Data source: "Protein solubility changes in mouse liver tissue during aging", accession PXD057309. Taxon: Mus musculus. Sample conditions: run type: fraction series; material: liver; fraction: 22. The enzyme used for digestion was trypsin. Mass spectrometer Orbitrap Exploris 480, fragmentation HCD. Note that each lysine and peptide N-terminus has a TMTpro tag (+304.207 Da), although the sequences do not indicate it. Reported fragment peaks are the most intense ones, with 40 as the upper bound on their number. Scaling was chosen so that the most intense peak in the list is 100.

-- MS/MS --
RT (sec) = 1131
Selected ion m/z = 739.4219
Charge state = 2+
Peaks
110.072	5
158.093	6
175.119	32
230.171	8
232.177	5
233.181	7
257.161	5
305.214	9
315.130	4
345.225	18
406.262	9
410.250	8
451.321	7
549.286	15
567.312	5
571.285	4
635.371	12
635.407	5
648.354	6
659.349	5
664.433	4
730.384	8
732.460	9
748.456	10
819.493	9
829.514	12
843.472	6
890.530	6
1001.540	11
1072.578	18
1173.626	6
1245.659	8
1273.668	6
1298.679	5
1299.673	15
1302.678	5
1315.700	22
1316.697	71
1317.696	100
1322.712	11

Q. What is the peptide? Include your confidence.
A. TAGTIAANEAVR (secure)

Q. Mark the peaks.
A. 158.093 -> y(1)-NH3 | 175.119 -> y(1) | 257.161 -> y(2)-NH3 | 305.214 -> intact tag | 315.130 -> internal ANE | 345.225 -> y(3) | 406.262 -> b(1) | 571.285 -> y(5)-NH3 | 635.371 -> b(4) | 659.349 -> y(6) | 730.384 -> y(7) | 748.456 -> b(5) | 819.493 -> b(6) | 843.472 -> y(8) | 890.530 -> b(7) | 1001.540 -> y(10) | 1072.578 -> y(11)

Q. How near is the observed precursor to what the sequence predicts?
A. Theoretical m/z = 739.4183, thus error = +4.8 ppm.

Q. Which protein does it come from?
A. Desmoglein-2 (Dsg2, O55111), residues 741 to 752; the same sequence is also encoded elsewhere (other genes: 1).

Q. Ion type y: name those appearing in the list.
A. y1, y3, y6, y7, y8, y10 and y11.